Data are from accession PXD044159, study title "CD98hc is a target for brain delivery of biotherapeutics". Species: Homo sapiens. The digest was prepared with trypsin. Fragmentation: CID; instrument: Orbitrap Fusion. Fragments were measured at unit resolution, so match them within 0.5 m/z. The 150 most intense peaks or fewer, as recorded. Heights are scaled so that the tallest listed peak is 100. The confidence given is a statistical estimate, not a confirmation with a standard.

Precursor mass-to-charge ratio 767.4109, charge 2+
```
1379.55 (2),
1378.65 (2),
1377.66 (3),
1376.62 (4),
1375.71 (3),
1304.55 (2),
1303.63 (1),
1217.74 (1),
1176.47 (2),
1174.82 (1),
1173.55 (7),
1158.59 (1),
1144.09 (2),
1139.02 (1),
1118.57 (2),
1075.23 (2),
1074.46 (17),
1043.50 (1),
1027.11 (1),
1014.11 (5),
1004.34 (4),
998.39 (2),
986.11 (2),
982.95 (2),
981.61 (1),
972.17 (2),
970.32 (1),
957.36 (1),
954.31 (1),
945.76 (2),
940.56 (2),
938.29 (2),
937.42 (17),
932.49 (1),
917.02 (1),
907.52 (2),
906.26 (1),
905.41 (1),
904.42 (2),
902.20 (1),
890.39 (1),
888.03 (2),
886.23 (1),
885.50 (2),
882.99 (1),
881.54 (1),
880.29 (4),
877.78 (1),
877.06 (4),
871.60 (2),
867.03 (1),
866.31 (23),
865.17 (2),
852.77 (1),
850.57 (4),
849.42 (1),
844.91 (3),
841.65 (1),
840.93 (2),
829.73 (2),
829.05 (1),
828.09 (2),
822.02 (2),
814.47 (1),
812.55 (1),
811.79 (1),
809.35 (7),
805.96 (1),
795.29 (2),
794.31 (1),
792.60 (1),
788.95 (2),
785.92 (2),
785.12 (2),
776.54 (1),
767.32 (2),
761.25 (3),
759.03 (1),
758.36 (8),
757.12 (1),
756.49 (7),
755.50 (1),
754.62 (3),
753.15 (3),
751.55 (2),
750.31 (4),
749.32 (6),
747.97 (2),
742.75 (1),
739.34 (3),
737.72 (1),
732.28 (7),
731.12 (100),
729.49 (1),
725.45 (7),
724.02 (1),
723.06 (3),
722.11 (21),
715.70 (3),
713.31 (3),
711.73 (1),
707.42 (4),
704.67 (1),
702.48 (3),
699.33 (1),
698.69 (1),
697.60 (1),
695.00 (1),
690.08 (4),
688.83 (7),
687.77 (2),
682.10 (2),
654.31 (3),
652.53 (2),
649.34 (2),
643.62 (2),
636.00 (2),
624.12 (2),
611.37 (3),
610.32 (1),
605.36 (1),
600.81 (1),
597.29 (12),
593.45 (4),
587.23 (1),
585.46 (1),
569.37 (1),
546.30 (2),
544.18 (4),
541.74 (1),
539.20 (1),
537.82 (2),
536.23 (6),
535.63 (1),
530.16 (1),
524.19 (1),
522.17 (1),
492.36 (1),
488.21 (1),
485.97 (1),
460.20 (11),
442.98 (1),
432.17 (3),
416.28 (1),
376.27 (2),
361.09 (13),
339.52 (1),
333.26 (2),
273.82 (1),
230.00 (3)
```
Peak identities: 333.26 = a1 | 361.09 = b1 | 432.17 = a2 | 460.20 = b2 | 536.23 = y2 | 537.82 = y7^2+ | 597.29 = b3 | 649.34 = y3 | 654.31 = b4 | 707.42 = b5-H2O | 725.45 = b5 | 758.36 = precursor-H2O^2+ | 809.35 = y4 | 937.42 = y6 | 938.29 = y6 13C | 1074.46 = y7 | 1173.55 = y8
Potential peptides: {"(tmt)-MVHGAC(cam)IC(cam)K(tmt)": "near certain, 99%"}
Chemical formula: C59[13C]8H114N16[15N]2O16S3 | Calculated monoisotopic mass: 1532.8031 Da | Precursor error: +2.7 ppm | Share of listed intensity explained: 24% | Bonds covered: 7 of 8 | Protein: Laminin subunit beta-2 (LAMB2, P55268) | Residues: 305-313 | Organism: Homo sapiens | Cleavage: one end was not made by the enzyme